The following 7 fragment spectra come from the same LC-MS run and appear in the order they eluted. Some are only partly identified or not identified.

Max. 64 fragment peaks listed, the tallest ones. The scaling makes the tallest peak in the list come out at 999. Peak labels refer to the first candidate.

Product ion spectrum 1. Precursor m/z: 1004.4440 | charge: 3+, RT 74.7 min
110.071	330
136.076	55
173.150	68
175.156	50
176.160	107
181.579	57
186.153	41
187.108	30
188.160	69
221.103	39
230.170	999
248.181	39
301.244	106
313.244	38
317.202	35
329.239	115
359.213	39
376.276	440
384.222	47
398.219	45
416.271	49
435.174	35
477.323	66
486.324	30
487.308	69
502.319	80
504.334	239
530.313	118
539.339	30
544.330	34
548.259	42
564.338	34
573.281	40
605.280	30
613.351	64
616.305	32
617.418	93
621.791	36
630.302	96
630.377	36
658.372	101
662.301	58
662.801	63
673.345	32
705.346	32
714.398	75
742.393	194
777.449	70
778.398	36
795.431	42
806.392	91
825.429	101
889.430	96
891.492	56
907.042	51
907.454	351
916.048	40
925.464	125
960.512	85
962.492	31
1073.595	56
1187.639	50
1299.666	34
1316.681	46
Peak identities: y(1) (376.276) | y(2) (477.323) | b(1) (317.202) | b(3) (544.330) | b(4) (658.372) | b(5) (795.431) | b(5)^2+ (398.219) | b(8)^2+ (616.305) | b(5)-17 (778.398) | b(6)-17 (891.492) | a(4) (630.377) | immonium H (110.071) | immonium Y (136.076) | whole tag (230.170)
Likeliest peptide: (+229.16)-SLNNHIYC(+57.02)SMSES(+79.97)EEDDNVTK(+229.16) at M+1 - 0.30; (+229.16)-SLNNHIYC(+57.02)SMS(+79.97)ESEEDDNVTK(+229.16) at M+1 - 0.20; (+229.16)-SLNNHIYC(+57.02)S(+79.97)MSESEEDDNVTK(+229.16) at M+1 - 0.20; (+229.16)-SLNNHIY(+79.97)C(+57.02)SMSESEEDDNVTK(+229.16) at M+1 - 0.05; none of these - 0.25

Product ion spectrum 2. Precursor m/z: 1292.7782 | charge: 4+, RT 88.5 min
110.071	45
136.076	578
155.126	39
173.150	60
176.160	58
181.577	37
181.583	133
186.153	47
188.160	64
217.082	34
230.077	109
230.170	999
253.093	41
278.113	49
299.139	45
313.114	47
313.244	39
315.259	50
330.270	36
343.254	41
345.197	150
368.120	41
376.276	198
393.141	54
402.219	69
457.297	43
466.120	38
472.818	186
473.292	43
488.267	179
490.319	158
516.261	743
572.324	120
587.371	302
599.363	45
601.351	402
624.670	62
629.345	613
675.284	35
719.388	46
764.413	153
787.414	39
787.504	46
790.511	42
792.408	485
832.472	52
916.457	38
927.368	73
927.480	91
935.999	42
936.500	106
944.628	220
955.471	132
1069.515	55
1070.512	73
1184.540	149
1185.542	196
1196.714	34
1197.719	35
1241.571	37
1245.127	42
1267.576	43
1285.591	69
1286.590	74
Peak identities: y(1) (376.276) | y(2) (490.319) | y(3) (587.371) | y(4) (944.628) | y(4)^2+ (472.818) | y(6) (1196.714) | b(1) (345.197) | b(2) (402.219) | b(3) (516.261) | b(4) (629.345) | b(5) (792.408) | b(6) (955.471) | b(7) (1069.515) | b(8) (1184.540) | b(9) (1285.591) | y(2)-17 (473.292) | y(12)-98^2+ (935.999) | b(9)-18 (1267.576) | a(3) (488.267) | a(4) (601.351) | a(5) (764.413) | a(6) (927.480) | internal DT (217.082) | internal ND (230.077) | internal DH (253.093) | internal YN (278.113) | internal DHD (368.120) | internal YND (393.141) | immonium H (110.071) | immonium Y (136.076) | whole tag (230.170) | b(7) 13C (1070.512) | b(8) 13C (1185.542) | y(6) 13C (1197.719) | b(9) 13C (1286.590)
Likeliest peptide: (+229.16)-DGNIYYNDTINDS(+79.97)S(+79.97)NDDYGEDEADDGYNS(+79.97)RDHDK(+229.16)PNK(+229.16) - 0.35; (+229.16)-DGNIYYNDTINDS(+79.97)SNDDY(+79.97)GEDEADDGYNS(+79.97)RDHDK(+229.16)PNK(+229.16) - 0.20; (+229.16)-DGNIYYNDTINDSS(+79.97)NDDY(+79.97)GEDEADDGYNS(+79.97)RDHDK(+229.16)PNK(+229.16) - 0.15; none of these - 0.30

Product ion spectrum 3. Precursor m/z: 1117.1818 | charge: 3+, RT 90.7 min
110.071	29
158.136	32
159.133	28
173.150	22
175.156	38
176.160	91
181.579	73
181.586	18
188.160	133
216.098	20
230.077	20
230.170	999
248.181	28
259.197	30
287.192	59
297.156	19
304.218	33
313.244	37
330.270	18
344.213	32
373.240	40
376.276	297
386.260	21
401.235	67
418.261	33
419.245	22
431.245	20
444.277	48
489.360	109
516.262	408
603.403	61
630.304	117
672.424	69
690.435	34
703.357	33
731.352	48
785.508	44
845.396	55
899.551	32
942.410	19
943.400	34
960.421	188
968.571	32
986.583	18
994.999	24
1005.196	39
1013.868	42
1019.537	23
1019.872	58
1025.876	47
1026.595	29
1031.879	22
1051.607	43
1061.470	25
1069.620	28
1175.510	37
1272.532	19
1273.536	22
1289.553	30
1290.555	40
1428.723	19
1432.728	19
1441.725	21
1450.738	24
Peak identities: y(1) (376.276) | y(2) (489.360) | y(3) (603.403) | b(1) (287.192) | b(2) (401.235) | b(3) (516.262) | b(4) (630.304) | b(5) (731.352) | b(6) (845.396) | b(7) (960.421) | b(8) (1061.470) | b(9) (1175.510) | b(10) (1289.553) | y(4)-98 (672.424) | y(5)-98 (785.508) | y(6)-98 (899.551) | y(7)-98 (986.583) | b(7)-18 (942.410) | b(7)-17 (943.400) | b(10)-17 (1272.532) | a(1) (259.197) | a(2) (373.240) | a(5) (703.357) | internal NT (216.098) | internal ND (230.077) | whole tag (230.170) | b(10)-17 13C (1273.536) | b(10) 13C (1290.555)
Likeliest peptide: (+229.16)-GNDNTNDTNNLS(+79.97)S(+79.97)AK(+229.16)TSNIS(+79.97)NLK(+229.16) - 0.35; (+229.16)-GNDNTNDTNNLS(+79.97)SAK(+229.16)T(+79.97)SNIS(+79.97)NLK(+229.16) - 0.25; (+229.16)-GNDNTNDTNNLSS(+79.97)AK(+229.16)T(+79.97)SNIS(+79.97)NLK(+229.16) - 0.20; none of these - 0.20

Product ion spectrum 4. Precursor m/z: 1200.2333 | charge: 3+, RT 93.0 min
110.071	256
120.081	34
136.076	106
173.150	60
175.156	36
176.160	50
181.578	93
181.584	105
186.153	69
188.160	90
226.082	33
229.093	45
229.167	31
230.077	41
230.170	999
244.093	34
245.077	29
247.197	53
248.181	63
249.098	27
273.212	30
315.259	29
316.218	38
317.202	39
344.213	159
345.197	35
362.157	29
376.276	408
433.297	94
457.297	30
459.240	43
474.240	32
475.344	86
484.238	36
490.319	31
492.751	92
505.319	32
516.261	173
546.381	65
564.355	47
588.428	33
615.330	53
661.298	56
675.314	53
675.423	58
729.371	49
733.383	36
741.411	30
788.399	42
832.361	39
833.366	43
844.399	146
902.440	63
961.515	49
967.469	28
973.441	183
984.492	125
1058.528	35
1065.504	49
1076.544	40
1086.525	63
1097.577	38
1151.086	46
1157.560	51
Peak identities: y(1) (376.276) | y(3) (546.381) | y(4) (675.423) | y(7) (961.515) | y(8) (1076.544) | b(1) (344.213) | b(3) (516.261) | b(4) (615.330) | b(5) (729.371) | b(6) (844.399) | b(7) (973.441) | b(8) (1086.525) | b(9) (1157.560) | y(8)-18 (1058.528) | a(1) (316.218) | immonium H (110.071) | whole tag (230.170)
Likeliest peptide: (+229.16)-NGDVNDEIATT(+79.97)TSSNHVNMVLN(+0.98)GNDEGIK(+229.16) at M+1 - 0.85; none of these - 0.15
PTMs: a TMT 6/10/11-plex tag on the N-terminus, phosphorylation on T11, deamidation on N22 and a TMT 6/10/11-plex tag on K29; Matched intensity: 54%; Cleavages seen: 13 of 28; Protein: Methionine aminopeptidase 2 (PF3D7_1434600, Q8ILB8); Residues: 44-72; Organism: Plasmodium falciparum; Order not shown by the fragments: G2-D3, T10-L21, G23-D25, G27-I28

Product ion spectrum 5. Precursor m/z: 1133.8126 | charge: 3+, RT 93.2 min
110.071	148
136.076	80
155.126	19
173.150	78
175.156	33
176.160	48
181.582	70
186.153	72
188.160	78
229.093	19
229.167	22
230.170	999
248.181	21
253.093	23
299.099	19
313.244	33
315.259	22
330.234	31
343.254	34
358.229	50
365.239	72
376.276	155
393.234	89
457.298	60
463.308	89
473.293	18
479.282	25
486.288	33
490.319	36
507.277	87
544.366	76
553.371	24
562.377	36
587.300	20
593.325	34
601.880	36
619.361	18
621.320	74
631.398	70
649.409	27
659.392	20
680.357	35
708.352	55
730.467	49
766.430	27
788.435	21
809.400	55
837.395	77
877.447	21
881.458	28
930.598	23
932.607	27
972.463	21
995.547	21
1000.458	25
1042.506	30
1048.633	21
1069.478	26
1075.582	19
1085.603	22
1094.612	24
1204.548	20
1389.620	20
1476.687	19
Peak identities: y(1) (376.276) | y(2) (463.308) | y(3) (562.377) | b(1) (393.234) | b(2) (507.277) | b(3) (621.320) | b(4) (708.352) | b(5) (837.395) | b(6) (1000.458) | y(3)-18 (544.366) | y(4)-98 (631.398) | y(5)-98 (730.467) | y(7)-98^2+ (601.880) | y(8)-98^2+ (659.392) | y(10)-98^2+ (788.435) | b(7)-98 (1069.478) | a(1) (365.239) | a(2) (479.282) | a(3) (593.325) | a(4) (680.357) | a(5) (809.400) | a(6) (972.463) | immonium Y (136.076) | whole tag (230.170)
Likeliest peptide: (+229.16)-YNNSEYS(+79.97)YNS(+79.97)DEEDDK(+229.16)VS(+79.97)VSK(+229.16) - 0.45; (+229.16)-YNNSEYS(+79.97)Y(+79.97)NSDEEDDK(+229.16)VS(+79.97)VSK(+229.16) - 0.35; (+229.16)-YNNSEYSY(+79.97)NS(+79.97)DEEDDK(+229.16)VS(+79.97)VSK(+229.16) - 0.15
Protein: RNA-binding protein 25, putative (PF3D7_0610200, C6KSU9); Residues: 686-706; Organism: Plasmodium falciparum

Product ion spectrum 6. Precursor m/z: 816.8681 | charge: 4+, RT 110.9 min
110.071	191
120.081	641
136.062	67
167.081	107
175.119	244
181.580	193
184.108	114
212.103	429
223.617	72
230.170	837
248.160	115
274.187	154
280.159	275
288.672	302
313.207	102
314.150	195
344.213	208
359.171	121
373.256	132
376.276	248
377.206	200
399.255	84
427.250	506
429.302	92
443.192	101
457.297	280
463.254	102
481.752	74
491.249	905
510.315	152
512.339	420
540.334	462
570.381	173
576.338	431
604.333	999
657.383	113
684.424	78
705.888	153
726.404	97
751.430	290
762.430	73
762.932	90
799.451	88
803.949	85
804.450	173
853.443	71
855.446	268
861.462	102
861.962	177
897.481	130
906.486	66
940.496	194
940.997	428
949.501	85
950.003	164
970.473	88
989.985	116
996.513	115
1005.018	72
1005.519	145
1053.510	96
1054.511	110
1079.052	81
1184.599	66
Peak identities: y(1) (175.119) | y(2) (274.187) | y(3) (373.256) | y(4) (510.315) | y(5) (657.383) | b(1) (377.206) | b(2) (491.249) | b(3) (604.333) | y(6)-98 (726.404) | y(7)-98 (855.446) | y(8)-98 (970.473) | b(2)-64 (427.250) | b(3)-64 (540.334) | b(5)-64 (751.430) | a(2) (463.254) | a(3) (576.338) | internal PNF (359.171) | immonium H (110.071) | immonium F (120.081) | whole tag (230.170)
Likeliest peptide: (+229.16)-M(+15.99)NIPNFES(+79.97)ADT(+79.97)LK(+229.16)TDES(+79.97)FHVVR - 0.40; (+229.16)-M(+15.99)NIPNFES(+79.97)ADTLK(+229.16)T(+79.97)DES(+79.97)FHVVR - 0.35; (+229.16)-M(+15.99)NIPNFESADT(+79.97)LK(+229.16)T(+79.97)DES(+79.97)FHVVR - 0.20
Protein: Protein phosphatase PPM12, putative (PF3D7_0704800, Q8IC22); Residues: 1073-1094; Organism: Plasmodium falciparum

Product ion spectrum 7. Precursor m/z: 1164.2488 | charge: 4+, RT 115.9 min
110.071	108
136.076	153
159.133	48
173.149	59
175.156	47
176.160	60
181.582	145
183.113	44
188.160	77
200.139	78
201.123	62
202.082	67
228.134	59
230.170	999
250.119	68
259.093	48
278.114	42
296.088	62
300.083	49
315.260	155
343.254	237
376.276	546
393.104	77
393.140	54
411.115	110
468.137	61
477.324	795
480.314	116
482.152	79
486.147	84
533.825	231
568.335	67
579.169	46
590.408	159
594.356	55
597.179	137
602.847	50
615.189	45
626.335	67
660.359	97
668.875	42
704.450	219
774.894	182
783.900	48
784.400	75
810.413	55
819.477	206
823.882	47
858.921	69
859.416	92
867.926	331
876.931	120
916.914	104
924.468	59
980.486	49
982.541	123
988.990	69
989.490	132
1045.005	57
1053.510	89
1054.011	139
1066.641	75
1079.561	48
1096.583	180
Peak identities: y(1) (376.276) | y(2) (477.324) | y(3) (590.408) | y(4) (704.450) | y(5) (819.477) | y(6) (982.541) | y(7) (1096.583) | b(1) (343.254) | b(2) (480.314) | b(3) (594.356) | b(5) (1066.641) | b(5)^2+ (533.825) | y(7)-17 (1079.561) | b(6)-98^2+ (568.335) | b(10)-98^2+ (823.882) | b(12)-98^2+ (916.914) | a(1) (315.260) | internal NI-28 (200.139) | internal SN (202.082) | internal NI (228.134) | internal NY-28 (250.119) | internal EE (259.093) | internal NY (278.114) | internal NYD (393.140) | immonium H (110.071) | immonium Y (136.076) | whole tag (230.170)
Likeliest peptide: (+229.16)-IHNK(+229.16)DS(+79.97)S(+79.97)DNDADIEEVEGES(+79.97)DDMSNINYDNITK(+229.16) - 0.35; (+229.16)-IHNK(+229.16)DS(+79.97)S(+79.97)DNDADIEEVEGESDDMS(+79.97)NINYDNITK(+229.16) - 0.25; (+229.16)-IHNK(+229.16)DS(+79.97)SDNDADIEEVEGES(+79.97)DDMS(+79.97)NINYDNITK(+229.16) - 0.20; (+229.16)-IHNK(+229.16)DSS(+79.97)DNDADIEEVEGES(+79.97)DDMS(+79.97)NINYDNITK(+229.16) - 0.05; none of these - 0.15
Protein: Sodium/hydrogen exchanger (PF3D7_1303500, Q8IET0); Residues: 1231-1263; Organism: Plasmodium falciparum

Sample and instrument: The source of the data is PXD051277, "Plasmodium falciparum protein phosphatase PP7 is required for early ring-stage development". organism=Plasmodium falciparum 3D7. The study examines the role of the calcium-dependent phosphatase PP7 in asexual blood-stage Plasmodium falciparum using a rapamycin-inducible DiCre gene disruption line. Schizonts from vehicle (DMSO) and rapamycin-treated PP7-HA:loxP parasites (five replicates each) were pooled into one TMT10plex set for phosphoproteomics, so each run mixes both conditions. Conditions of this sample: strain: 3D7 DiCre PP7-HA:loxP; material: schizonts (saponin-lysed parasite pellet); medium: RPMI 1640 with Albumax II in human erythrocytes; extract: SMOAC phosphopeptide enrichment, basic reversed-phase fractionation; tmt channels: vehicle (DMSO) vs rapamycin-induced PP7 disruption, 5 each; fraction: fraction 4. Digest: trypsin. Data were collected with HCD fragmentation on Orbitrap Eclipse.